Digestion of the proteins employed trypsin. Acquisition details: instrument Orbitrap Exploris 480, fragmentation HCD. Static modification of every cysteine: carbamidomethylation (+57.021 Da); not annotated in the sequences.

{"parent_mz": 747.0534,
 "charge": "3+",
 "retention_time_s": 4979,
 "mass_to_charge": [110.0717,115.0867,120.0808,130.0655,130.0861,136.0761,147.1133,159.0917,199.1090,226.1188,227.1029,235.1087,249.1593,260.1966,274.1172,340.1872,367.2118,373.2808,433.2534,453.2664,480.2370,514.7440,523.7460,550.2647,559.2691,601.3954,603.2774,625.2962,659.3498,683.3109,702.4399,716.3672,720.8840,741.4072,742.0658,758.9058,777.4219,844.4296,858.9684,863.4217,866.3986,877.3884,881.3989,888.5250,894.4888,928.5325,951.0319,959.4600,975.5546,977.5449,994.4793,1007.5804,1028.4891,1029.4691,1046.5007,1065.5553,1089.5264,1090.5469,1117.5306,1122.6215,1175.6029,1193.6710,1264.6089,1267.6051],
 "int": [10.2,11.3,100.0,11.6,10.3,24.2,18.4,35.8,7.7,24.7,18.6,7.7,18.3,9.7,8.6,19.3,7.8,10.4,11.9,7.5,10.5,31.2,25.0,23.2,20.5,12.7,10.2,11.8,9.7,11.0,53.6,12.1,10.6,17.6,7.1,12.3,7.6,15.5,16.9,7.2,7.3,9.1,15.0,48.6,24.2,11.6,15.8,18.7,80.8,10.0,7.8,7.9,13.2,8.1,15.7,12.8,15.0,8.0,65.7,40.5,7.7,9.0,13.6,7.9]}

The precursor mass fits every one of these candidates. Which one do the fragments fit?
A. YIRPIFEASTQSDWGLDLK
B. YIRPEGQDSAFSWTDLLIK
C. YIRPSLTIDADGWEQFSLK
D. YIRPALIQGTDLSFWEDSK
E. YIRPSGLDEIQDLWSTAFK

Result: B, YIRPEGQDSAFSWTDLLIK.

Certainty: 99%
Labelled peaks: 147.1133 y1, 260.1966 y2, 373.2808 y3, 601.3954 y5, 702.4399 y6, 888.5250 y7, 975.5546 y8, 1122.6215 y9, 1193.6710 y10, 433.2534 b3, 659.3498 b5, 716.3672 b6, 844.4296 b7, 959.4600 b8, 480.2370 b8^2, 1046.5007 b9, 523.7460 b9^2, 1117.5306 b10, 559.2691 b10^2, 1264.6089 b11, 877.3884 b15^2, 130.0861 y1-17, 1028.4891 b9-18, 1029.4691 b9-17, 514.7440 b9-18^2, 550.2647 b10-18^2, 249.1593 a2, 199.1090 internal PE-28, 227.1029 internal PE, 235.1087 internal FS, 274.1172 internal SW, 120.0808 Imm-F, 136.0761 Imm-Y, 159.0917 Imm-W